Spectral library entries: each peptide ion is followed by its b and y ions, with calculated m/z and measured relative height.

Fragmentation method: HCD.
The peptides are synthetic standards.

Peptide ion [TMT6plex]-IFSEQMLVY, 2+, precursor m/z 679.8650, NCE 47
182.081(0.07) = y1
281.150(0.02) = y2
343.254(0.37) = b1
490.323(0.37) = b2
577.355(0.42) = b3
706.397(0.87) = b4
834.456(1.00) = b5
965.496(0.10) = b6

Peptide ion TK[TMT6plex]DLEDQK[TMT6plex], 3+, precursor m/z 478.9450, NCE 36
252.671(0.01) = y2++
287.674(0.12) = b3++
344.216(0.01) = b4++
376.276(0.44) = y1
459.313(0.21) = b2
466.250(0.01) = b6++
504.334(0.38) = y2
574.340(1.00) = b3
619.361(0.41) = y3
687.424(0.12) = b4
748.404(0.22) = y4
816.466(0.05) = b5
931.493(0.03) = b6

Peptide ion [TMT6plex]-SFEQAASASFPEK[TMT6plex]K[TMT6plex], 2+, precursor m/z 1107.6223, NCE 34
317.202(0.23) = b1
376.276(0.49) = y1
464.271(0.23) = b2
593.313(0.48) = b3
711.922(0.11) = y9++
721.372(0.45) = b4
733.534(0.30) = y2
747.440(0.12) = y10++
792.409(0.60) = b5
811.469(0.09) = y11++
863.446(0.58) = b6
919.988(0.16) = b13++
950.478(0.33) = b7
959.629(1.00) = y4
1021.515(0.27) = b8
1106.697(0.23) = y5
1193.729(0.32) = y6
1255.616(0.14) = b10
1264.767(0.21) = y7
1351.799(0.22) = y8

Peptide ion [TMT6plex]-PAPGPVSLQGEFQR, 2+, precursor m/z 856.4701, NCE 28
175.119(0.11) = y1
303.178(0.02) = y2
327.223(0.02) = b1
398.260(1.00) = b2
450.246(0.11) = y3
552.334(0.09) = b4
636.310(0.04) = y5
657.844(0.07) = y12++
748.456(0.09) = b6
764.369(0.04) = y6
835.488(0.10) = b7
964.485(0.06) = y8
1076.630(0.08) = b9
1160.606(0.05) = y10
1217.627(0.03) = y11
1262.694(0.07) = b11
1314.680(0.52) = y12
1385.717(0.05) = y13
1409.763(0.02) = b12
1537.821(0.04) = b13

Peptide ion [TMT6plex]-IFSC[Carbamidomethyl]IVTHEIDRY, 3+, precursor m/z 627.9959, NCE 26
182.081(0.10) = y1
338.182(0.57) = y2
343.254(0.05) = b1
416.701(0.93) = y6++
453.209(0.17) = y3
467.225(0.96) = y7++
516.759(0.40) = y8++
566.293(0.53) = y4
573.301(0.21) = y9++
577.355(0.12) = b3
594.326(0.30) = b8++
658.847(0.59) = b9++
695.336(1.00) = y5
715.389(0.18) = b10++
737.385(0.88) = b4
770.367(0.11) = y12++
772.903(0.47) = b11++
832.395(0.75) = y6
850.469(0.90) = b5
933.442(0.89) = y7
949.538(0.40) = b6
1032.511(0.30) = y8
1050.586(0.27) = b7

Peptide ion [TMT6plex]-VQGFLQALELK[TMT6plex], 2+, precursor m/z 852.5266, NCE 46
329.239(1.00) = b1
376.276(0.65) = y1
457.297(0.69) = b2
489.360(0.47) = y2
514.319(0.77) = b3
618.402(0.23) = y3
661.387(0.90) = b4
731.486(0.16) = y4
774.471(0.45) = b5
802.524(0.16) = y5
902.530(0.49) = b6
930.582(0.06) = y6
973.567(0.24) = b7
1043.666(0.03) = y7
1086.651(0.07) = b8
1215.693(0.05) = b9
1247.756(0.02) = y9

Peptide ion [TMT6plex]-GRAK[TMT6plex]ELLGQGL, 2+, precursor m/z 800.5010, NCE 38
132.102(0.09) = y1
189.123(0.08) = y2
287.192(0.05) = b1
317.182(0.05) = y3
374.203(0.02) = y4
443.293(0.18) = b2
500.819(0.89) = b5++
514.330(0.05) = b3
557.361(0.68) = b6++
613.903(0.74) = b7++
642.414(0.65) = b8++
657.409(0.04) = y10++
706.443(1.00) = b9++
734.954(0.58) = b10++
1086.672(0.04) = y8
1113.714(0.07) = b6
1157.709(0.07) = y9
1226.798(0.09) = b7
1283.820(0.11) = b8

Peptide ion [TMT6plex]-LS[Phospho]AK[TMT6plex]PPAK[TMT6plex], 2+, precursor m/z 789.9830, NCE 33
343.254(0.12) = b1
376.276(0.11) = y1
447.313(0.03) = y2
469.777(0.02) = b4++
499.842(0.02) = y5++
510.253(0.04) = b2
535.360(0.12) = y6++
544.366(0.05) = y3
581.290(0.02) = b3
602.349(0.17) = b7++
618.859(0.03) = y7++
641.418(1.00) = y4
938.548(0.23) = b4
998.676(0.05) = y5
1069.713(0.07) = y6

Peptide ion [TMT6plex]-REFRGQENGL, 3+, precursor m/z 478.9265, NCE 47
132.102(0.90) = y1
189.123(0.28) = y2
193.639(0.33) = b1++
258.161(0.22) = b2++
386.271(0.16) = b1
409.745(0.17) = b4++
438.256(1.00) = b5++
502.285(0.17) = b6++
566.807(0.24) = b7++
623.828(0.15) = b8++
662.382(0.17) = b3

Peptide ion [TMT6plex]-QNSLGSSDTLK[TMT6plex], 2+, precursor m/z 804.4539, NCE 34
358.229(0.56) = b1
376.276(0.88) = y1
472.272(0.35) = b2
489.360(0.21) = y2
559.304(0.39) = b3
590.407(1.00) = y3
672.388(0.38) = b4
705.434(0.09) = y4
729.409(0.20) = b5
792.466(0.17) = y5
816.441(0.15) = b6
879.498(0.15) = y6
936.520(0.47) = y7
1018.500(0.57) = b8
1049.604(0.09) = y8
1119.548(0.12) = b9
1136.636(0.15) = y9
1232.632(0.18) = b10
1250.679(0.24) = y10

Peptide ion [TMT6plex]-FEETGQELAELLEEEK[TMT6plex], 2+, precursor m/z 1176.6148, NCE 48
376.276(0.49) = y1
377.239(0.78) = b1
505.318(0.25) = y2
506.281(1.00) = b2
634.361(0.16) = y3
635.324(0.71) = b3
736.371(0.31) = b4
763.404(0.10) = y4
793.393(0.33) = b5
876.488(0.05) = y5
921.452(0.39) = b6
989.572(0.03) = y6
1050.494(0.40) = b7
1118.614(0.03) = y7
1163.578(0.10) = b8
1234.615(0.06) = b9
1363.658(0.05) = b10

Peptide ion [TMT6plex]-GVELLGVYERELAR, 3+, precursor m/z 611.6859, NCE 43
175.119(0.73) = y1
246.156(0.09) = y2
287.192(0.15) = b1
322.696(0.18) = y5++
359.240(0.20) = y3
386.260(0.27) = b2
387.217(0.02) = y6++
468.749(0.04) = y7++
488.283(0.17) = y4
515.303(1.00) = b3
518.283(0.02) = y8++
546.793(0.06) = y9++
603.336(0.05) = y10++
628.387(0.69) = b4
644.384(0.03) = y5
659.878(0.12) = y11++
673.388(0.06) = b10++
724.399(0.10) = y12++
737.909(0.06) = b11++
741.471(0.14) = b5
773.426(0.01) = y6
773.933(0.02) = y13++
794.451(0.06) = b12++
798.492(0.39) = b6
829.969(0.06) = b13++
897.561(0.08) = b7
936.490(0.07) = y7
1060.624(0.02) = b8
1092.580(0.03) = y9
1189.667(0.04) = b9
1205.664(0.01) = y10

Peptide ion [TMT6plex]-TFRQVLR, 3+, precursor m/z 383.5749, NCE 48
175.119(1.00) = y1
288.203(0.23) = y2
317.697(0.26) = b3++
331.218(0.49) = b1
381.727(0.02) = b4++
387.271(0.12) = y3
478.286(0.14) = b2
515.330(0.11) = y4
634.387(0.05) = b3

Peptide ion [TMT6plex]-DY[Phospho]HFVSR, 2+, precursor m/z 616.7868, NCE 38
175.119(1.00) = y1
262.151(0.50) = y2
345.197(0.38) = b1
361.219(0.21) = y3
436.681(0.57) = b4++
444.692(0.02) = y6++
486.215(0.17) = b5++
508.288(0.14) = y4
529.731(0.08) = b6++
588.227(0.16) = b2
645.347(0.13) = y5
725.286(0.51) = b3
872.354(0.23) = b4
888.376(0.26) = y6
971.423(0.14) = b5